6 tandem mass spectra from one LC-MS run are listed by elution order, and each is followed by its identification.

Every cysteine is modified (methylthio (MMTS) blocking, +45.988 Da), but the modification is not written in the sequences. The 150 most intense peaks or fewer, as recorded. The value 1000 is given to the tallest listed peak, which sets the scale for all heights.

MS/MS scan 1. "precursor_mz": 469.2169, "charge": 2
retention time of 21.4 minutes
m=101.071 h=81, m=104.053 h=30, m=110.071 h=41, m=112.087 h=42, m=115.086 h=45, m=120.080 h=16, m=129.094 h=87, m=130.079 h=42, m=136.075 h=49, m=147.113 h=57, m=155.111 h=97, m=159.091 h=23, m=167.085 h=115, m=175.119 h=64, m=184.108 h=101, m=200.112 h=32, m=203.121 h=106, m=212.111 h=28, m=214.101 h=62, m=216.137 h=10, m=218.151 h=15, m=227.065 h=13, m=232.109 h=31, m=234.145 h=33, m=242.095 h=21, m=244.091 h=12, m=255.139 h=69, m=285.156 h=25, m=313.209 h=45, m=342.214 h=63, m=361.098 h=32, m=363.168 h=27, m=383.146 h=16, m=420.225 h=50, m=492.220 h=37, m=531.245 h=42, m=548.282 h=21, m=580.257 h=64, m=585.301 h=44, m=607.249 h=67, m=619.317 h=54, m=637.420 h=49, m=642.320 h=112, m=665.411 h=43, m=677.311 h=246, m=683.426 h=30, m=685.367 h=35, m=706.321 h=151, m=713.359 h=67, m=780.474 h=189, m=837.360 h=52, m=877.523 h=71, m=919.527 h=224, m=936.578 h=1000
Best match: VMVDEMGR via the M+1 peak
ID confidence: strong, 90%
Modified residues: none
Calculated monoisotopic mass: 935.4205 Da
Source protein: Embryonic polyadenylate-binding protein A-like isoform X3 (epabp-a, A0AAD8CTT0)
Position in protein: 251-258
Peak assignments:
y1 +R 175.119
y4 +EMG 492.220
y5 +D 607.249
y6 +V 706.321
y7 +M 837.360
a2 203.121
immonium M 104.053
immonium R-NH3 112.087

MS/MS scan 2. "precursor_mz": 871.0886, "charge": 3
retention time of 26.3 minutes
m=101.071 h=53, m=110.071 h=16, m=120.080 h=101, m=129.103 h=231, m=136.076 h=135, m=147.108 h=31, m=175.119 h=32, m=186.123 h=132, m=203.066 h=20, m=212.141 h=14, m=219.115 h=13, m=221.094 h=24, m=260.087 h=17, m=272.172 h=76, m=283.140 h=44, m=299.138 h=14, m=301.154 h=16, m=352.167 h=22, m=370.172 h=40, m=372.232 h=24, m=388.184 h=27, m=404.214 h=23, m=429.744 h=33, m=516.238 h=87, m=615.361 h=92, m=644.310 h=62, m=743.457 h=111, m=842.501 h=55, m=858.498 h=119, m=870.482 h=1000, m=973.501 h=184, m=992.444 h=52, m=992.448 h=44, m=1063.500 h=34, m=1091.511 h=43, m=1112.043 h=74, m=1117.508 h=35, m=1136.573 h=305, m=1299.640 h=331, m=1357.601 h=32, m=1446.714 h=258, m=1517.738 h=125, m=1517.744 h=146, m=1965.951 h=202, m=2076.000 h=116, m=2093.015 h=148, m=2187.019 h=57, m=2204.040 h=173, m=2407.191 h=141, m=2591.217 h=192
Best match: SDGKQQGYQVAFYYDDKTNKPR via the M+3 peak
ID confidence: very strong, 99%
Modified residues: none
Calculated monoisotopic mass: 2607.2354 Da
Peak assignments:
y1 +R 175.119
y2 +P 272.172
y5 +TNK 615.361
y6 +K 743.457
y6^2+ 372.232
y7^2+ +D 429.744
y8 +D 973.501
y9 +Y 1136.573
y10 +Y 1299.640
y11 +F 1446.714
y12 +A 1517.738
y17 2093.015
b2 +SD 203.066
b3 +G 260.087
b4 +K 388.184
b5 +Q 516.238
b6 +Q 644.310
b9 +GYQ 992.444
b10 +V 1091.511
y17-NH3 2076.000
y18-NH3 2204.040
b4-H2O 370.172
internal GK 186.123
internal AF 219.115
internal GY 221.094
internal DGK 301.154
immonium Q 101.071
immonium F 120.080
immonium Y 136.076

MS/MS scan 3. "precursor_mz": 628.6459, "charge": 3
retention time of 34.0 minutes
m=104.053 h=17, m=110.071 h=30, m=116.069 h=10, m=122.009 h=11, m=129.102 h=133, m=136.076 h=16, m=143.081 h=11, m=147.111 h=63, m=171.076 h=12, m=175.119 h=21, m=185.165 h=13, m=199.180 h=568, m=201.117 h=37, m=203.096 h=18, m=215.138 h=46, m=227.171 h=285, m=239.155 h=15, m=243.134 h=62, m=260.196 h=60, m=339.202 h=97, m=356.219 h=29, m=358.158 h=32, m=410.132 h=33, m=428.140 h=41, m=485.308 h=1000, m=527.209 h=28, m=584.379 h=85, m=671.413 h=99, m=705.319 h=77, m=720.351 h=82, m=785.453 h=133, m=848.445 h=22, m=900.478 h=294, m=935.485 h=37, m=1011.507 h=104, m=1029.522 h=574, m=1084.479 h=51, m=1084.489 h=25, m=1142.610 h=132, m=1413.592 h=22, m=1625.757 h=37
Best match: KQLVDDVCSKDETLSR via the M+2 peak
ID confidence: strong, 90%
Modified residues: only the fixed ones
Calculated monoisotopic mass: 1880.8972 Da
Peak assignments:
y1 +R 175.119
y6 720.351
y7 +K 848.445
y8 +S 935.485
y9 +C 1084.479
y12 +DDV 1413.592
y14 +LV 1625.757
b2-H2O 239.155

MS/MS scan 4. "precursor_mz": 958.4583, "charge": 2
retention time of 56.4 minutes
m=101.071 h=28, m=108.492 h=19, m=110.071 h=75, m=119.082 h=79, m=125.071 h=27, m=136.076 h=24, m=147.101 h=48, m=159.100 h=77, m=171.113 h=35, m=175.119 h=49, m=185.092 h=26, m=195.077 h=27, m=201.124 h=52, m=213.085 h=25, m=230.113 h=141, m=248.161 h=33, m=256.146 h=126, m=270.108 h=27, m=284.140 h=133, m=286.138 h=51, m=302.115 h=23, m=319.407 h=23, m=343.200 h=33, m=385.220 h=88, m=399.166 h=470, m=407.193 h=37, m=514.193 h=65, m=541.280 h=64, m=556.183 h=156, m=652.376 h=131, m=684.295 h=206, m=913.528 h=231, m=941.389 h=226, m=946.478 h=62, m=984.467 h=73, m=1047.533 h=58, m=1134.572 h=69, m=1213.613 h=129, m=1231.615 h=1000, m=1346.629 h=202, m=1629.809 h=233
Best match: IGDPWDPSTMYGPLHTK via the M+1 peak
ID confidence: very strong, 99%
Modified residues: none
Calculated monoisotopic mass: 1913.8982 Da
Peak assignments:
y2 +TK 248.161
y3 +H 385.220
y6 +GPL 652.376
y8 +MY 946.478
y9 +T 1047.533
y10 +S 1134.572
y11 +P 1231.615
y12 +D 1346.629
b2 +IG 171.113
b3 +D 286.138
b6 +PWD 684.295
y11-H2O 1213.613
internal PS 185.092
internal DP 213.085
internal PW-CO 256.146
internal GDP 270.108
internal PW 284.140
internal WD 302.115
internal DPW 399.166
internal DPWD 514.193
immonium H 110.071
immonium Y 136.076

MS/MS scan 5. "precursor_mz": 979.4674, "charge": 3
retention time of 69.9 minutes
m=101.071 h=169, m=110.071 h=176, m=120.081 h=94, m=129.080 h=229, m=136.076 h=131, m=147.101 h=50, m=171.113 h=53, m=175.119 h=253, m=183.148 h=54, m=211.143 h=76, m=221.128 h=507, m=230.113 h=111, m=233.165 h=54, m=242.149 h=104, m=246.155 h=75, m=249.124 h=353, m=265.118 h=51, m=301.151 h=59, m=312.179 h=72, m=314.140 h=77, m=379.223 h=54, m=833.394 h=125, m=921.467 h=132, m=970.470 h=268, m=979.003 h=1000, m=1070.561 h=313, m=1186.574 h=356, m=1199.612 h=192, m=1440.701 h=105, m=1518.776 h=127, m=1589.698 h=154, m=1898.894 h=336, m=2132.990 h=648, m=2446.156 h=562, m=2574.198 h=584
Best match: TFLGAGQQSFGGVDFSHEGPGFLTWHR via the M+1 peak
ID confidence: strong, 90%
Modified residues: none
Calculated monoisotopic mass: 2934.3838 Da
Peak assignments:
y1 +R 175.119
y2 +H 312.179
y9 1070.561
y10 +E 1199.612
y17 1898.894
y19 +SF 2132.990
y22 +GQQ 2446.156
y24 +GA 2574.198
b2 +TF 249.124
a2 221.128
internal LG 171.113
internal LGA 242.149
immonium Q 101.071
immonium H 110.071
immonium F 120.081

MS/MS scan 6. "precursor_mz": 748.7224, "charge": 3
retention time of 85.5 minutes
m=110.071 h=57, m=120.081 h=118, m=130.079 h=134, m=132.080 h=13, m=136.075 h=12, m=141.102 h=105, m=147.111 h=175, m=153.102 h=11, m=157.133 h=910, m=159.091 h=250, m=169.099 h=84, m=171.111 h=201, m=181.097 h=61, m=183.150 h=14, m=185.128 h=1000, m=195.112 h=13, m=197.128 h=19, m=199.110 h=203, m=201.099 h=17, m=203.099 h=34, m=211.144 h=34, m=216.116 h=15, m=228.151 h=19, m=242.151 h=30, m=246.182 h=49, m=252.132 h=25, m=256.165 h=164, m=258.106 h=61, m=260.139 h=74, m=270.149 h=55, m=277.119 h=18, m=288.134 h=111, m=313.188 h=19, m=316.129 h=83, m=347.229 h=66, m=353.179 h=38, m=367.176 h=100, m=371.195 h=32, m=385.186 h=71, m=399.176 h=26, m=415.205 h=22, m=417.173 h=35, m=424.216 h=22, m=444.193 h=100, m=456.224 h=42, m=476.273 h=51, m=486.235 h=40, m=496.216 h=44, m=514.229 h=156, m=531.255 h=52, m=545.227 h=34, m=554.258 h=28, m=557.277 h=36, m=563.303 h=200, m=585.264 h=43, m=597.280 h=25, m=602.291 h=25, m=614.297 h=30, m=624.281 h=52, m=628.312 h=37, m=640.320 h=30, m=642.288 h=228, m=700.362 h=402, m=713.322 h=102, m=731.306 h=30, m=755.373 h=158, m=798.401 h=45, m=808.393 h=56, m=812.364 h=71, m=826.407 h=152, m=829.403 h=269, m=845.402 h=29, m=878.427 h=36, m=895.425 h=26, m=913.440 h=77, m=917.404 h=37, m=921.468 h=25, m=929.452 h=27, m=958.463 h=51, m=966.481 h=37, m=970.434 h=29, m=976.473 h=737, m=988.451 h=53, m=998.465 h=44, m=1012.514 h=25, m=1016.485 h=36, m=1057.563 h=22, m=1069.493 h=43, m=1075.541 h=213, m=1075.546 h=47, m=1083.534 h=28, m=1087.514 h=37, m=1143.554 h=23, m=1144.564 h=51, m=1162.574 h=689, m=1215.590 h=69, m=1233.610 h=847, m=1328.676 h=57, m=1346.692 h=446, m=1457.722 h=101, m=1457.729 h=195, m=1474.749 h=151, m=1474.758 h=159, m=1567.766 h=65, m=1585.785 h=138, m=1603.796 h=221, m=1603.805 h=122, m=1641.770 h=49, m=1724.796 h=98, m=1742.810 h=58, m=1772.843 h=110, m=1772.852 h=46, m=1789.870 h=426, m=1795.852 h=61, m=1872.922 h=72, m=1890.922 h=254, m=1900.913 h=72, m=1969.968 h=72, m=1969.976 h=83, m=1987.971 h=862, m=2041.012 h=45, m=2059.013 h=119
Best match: ALAPTWEQLASVFEHSETVK via the M+1 peak
ID confidence: strong, 90%
Modified residues: none
Calculated monoisotopic mass: 2242.1270 Da
Peak assignments:
y1 +K 147.111
y2 +V 246.182
y3 +T 347.229
y4 +E 476.273
y5 +S 563.303
y6 +H 700.362
y7 +E 829.403
y7^2+ 415.205
y8 +F 976.473
y9 +V 1075.541
y10 +S 1162.574
y11 +A 1233.610
y12 +L 1346.692
y13 +Q 1474.758
y14 +E 1603.796
y15 +W 1789.870
y16 +T 1890.922
y17 +P 1987.971
y18 +A 2059.013
b2 +AL 185.128
b3 +A 256.165
y8-H2O 958.463
y10-H2O 1144.564
y11-H2O 1215.590
y12-H2O 1328.676
y13-NH3 1457.729
y14-H2O 1585.785
y15-NH3 1772.852
y16-H2O 1872.922
y17-H2O 1969.968
y18-H2O 2041.012
a2 157.133
internal PT-CO 171.111
internal PT-H2O 181.097
internal PT 199.110
internal QL 242.151
internal EQ 258.106
internal TW-CO 260.139
internal FE 277.119
internal TW 288.134
internal QLA 313.188
internal WE 316.129
internal EQL-H2O 353.179
internal PTW-H2O 367.176
internal EQL 371.195
internal PTW 385.186
internal APTW 456.224
internal PTWE 514.229
internal PTWEQ 642.288
internal PTWEQL 755.373
immonium H 110.071
immonium F 120.081
immonium W 159.091

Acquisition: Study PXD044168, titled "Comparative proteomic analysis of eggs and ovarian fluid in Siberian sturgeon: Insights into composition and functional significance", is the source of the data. Sampled organism(s): Acipenser baerii. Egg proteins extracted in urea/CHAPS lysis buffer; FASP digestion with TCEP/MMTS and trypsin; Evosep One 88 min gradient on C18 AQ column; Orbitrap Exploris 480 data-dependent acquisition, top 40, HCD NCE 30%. Peptides were produced with trypsin as the protease. Spectrometer: Orbitrap Exploris 480.